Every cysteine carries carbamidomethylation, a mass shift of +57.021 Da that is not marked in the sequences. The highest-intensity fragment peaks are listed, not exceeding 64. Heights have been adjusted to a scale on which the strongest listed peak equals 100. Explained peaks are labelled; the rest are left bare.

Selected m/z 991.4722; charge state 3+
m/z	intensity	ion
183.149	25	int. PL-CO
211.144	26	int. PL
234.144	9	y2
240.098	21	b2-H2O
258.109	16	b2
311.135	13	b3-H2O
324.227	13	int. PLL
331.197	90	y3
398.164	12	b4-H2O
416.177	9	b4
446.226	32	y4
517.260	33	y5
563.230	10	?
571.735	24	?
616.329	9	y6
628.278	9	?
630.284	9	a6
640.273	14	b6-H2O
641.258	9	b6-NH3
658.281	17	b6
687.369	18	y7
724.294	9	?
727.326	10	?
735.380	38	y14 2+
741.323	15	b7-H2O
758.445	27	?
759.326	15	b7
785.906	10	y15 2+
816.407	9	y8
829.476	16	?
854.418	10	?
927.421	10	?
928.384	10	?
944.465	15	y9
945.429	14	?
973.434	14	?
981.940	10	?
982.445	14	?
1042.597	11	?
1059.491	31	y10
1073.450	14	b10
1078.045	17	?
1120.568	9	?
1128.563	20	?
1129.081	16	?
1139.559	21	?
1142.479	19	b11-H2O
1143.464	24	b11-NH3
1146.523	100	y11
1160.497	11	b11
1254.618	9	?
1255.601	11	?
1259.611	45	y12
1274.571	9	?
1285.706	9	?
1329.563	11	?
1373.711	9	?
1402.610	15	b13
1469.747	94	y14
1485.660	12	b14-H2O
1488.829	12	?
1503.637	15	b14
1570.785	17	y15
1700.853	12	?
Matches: {"EQASNQTGEQSLETPLLSDQEAVADPSK": "high, 99%"}
PTMs: none
Error: +1.8 ppm
Explained intensity: 71%
Cleavages seen: 19 of 27
Order taken from the database: E1-Q2, A3-S4, N5-Q6, G8-Q10, L12-E13, P15-L16, S27-K28

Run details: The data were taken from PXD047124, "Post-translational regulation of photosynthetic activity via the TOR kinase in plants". Sample organism: Nicotiana benthamiana. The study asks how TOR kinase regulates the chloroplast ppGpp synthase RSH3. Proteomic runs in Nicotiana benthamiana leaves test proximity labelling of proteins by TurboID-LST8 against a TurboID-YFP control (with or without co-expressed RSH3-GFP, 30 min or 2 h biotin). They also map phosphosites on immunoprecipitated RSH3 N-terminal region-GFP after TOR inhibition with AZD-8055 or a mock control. Conditions of this sample: material: leaf; treatment: biotin labelling; time: 30 min; extract: streptavidin enrichment of biotinylated proteins. Proteolysis was carried out with trypsin. Instrument: Q Exactive; fragmentation: HCD.